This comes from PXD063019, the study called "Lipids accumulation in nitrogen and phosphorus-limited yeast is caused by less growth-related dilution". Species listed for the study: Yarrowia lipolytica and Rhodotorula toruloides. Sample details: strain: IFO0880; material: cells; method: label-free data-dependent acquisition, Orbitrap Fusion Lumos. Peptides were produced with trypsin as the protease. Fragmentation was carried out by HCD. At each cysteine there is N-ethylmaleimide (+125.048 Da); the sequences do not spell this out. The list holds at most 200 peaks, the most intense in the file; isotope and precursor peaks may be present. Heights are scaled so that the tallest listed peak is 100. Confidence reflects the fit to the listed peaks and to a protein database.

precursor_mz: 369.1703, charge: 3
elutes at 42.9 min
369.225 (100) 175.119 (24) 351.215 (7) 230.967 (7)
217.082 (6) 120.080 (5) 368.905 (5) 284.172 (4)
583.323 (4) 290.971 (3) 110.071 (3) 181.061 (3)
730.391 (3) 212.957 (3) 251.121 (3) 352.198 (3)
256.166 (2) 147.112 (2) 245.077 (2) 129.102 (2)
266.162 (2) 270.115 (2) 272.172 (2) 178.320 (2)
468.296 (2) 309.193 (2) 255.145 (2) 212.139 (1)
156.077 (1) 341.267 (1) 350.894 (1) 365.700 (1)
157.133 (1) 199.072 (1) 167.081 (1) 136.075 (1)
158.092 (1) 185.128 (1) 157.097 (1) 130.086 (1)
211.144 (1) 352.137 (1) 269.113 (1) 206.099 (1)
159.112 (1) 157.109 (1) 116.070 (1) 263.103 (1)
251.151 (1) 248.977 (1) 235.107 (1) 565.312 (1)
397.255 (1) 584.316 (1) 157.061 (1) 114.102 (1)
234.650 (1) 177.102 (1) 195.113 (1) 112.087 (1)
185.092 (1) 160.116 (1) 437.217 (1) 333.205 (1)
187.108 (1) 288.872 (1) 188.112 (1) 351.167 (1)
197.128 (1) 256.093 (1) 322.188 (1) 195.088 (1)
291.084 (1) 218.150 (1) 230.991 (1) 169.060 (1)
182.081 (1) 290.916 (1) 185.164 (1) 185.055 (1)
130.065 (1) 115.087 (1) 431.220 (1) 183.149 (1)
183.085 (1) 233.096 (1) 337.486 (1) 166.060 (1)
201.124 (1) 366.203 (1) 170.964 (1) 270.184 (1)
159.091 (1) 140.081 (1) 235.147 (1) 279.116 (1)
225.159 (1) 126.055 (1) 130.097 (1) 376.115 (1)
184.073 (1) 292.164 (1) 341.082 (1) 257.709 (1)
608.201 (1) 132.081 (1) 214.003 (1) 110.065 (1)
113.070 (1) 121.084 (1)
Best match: DEMFDAIHK
Assignment confidence: 99%
Modifications: none | Precursor mass error: -1.7 ppm | Bond coverage: 7 of 8 | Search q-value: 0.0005 | Stretches of unproven order: D1-E2
Explained peaks: 217.082 -> a_2 | 120.080 -> F immonium | 284.172 -> y_2 | 583.323 -> y_5 | 110.071 -> H immonium | 730.391 -> y_6 | 147.112 -> y_1 | 245.077 -> b_2 | 129.102 -> y_1-H2O | 266.162 -> y_2-H2O | 468.296 -> y_4 | 365.700 -> y_6^2 | 130.086 -> y_1-NH3 | 565.312 -> y_5-H2O | 397.255 -> y_3 | 234.650 -> y_4^2 | 437.217 -> int DAIH | 322.188 -> int AIH | 431.220 -> y_7^2 | 366.203 -> y_6^2 13C | 376.115 -> b_3 | 292.164 -> y_5^2 | 121.084 -> F immonium 13C